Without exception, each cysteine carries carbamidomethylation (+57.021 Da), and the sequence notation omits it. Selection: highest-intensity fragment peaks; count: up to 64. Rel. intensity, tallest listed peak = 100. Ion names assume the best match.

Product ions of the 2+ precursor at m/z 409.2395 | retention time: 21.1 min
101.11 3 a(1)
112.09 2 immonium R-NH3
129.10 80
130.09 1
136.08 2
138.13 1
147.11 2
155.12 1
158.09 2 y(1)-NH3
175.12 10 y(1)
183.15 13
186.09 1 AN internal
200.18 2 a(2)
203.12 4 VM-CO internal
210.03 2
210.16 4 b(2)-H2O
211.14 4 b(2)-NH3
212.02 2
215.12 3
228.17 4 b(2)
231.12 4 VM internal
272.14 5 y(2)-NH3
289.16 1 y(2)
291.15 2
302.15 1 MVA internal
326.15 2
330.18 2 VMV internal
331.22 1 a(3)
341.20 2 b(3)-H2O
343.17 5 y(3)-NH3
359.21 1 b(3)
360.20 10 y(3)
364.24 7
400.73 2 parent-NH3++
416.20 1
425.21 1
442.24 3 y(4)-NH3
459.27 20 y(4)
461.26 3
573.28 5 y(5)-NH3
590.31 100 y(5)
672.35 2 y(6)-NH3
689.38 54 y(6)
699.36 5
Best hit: KVMVANR
Certainty: 0.99
Modifications: none | Molecular formula: C34H64N12O9S | Precursor mass error: +0.6 ppm | Cleavages seen: 6 of 6 | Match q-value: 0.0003 | From protein: Pyruvate carboxylase, mitochondrial (PC, P11498) | Species: Homo sapiens | Residues whose order the peaks leave open: none

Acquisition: organism=Homo sapiens. Conditions of this sample: material: cultured cells incubated with human plasma; treatment: human plasma and biotin (TurboID proximity labeling); extract: streptavidin pull-down of biotinylated proteins. Digestion of the proteins employed trypsin. Precursors were fragmented using HCD; instrument: Q Exactive.